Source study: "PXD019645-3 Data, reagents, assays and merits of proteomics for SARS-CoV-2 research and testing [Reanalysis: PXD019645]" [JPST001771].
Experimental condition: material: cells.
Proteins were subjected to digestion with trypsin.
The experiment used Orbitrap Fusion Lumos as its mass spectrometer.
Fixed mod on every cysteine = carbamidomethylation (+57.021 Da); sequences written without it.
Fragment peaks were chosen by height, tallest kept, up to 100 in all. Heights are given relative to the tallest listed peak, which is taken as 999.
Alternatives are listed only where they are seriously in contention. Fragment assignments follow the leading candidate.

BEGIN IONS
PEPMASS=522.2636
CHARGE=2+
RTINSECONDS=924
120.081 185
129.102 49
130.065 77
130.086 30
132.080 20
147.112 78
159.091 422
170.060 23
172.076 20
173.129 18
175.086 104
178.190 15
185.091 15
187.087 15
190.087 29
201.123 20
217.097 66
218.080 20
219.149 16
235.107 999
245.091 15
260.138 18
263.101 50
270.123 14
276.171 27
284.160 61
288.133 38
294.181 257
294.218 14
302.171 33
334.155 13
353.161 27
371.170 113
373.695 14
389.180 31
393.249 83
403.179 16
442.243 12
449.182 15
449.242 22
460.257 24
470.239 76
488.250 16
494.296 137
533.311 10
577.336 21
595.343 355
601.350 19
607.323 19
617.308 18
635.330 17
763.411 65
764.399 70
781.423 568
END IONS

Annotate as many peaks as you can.
120.081 = Imm-F, 129.102 = y1-H2O, 130.086 = y1-NH3, 147.112 = y1, 159.091 = Imm-W, 173.129 = internal-TV-CO, 201.123 = internal-TV, 235.107 = a2, 245.091 = b2-H2O, 260.138 = internal-WT-CO, 263.101 = b2, 270.123 = internal-WT-H2O, 276.171 = y2-H2O, 284.160 = internal-TTV-H2O, 288.133 = internal-WT, 294.181 = y2, 302.171 = internal-TTV, 334.155 = internal-FW, 371.170 = internal-WTT-H2O, 389.180 = internal-WTT, 393.249 = y3, 449.182 = b3, 449.242 = internal-TTVF, 488.250 = internal-WTTV, 494.296 = y4, 577.336 = y5-H2O, 595.343 = y5, 763.411 = y6-H2O, 764.399 = y6-NH3, 781.423 = y6

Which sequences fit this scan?
DFWTTVFK 0.99

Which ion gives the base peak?
The identity of the m/z 235.107 peak is a2: the first 2 residues (DF), charge 1+, minus CO.

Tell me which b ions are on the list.
b2 and b3.

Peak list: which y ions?
y1, y2, y3, y4, y5 and y6.

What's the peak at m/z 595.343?
m/z 595.343 is identified as y5, representing the last 5 residues (TTVFK), charge 1+.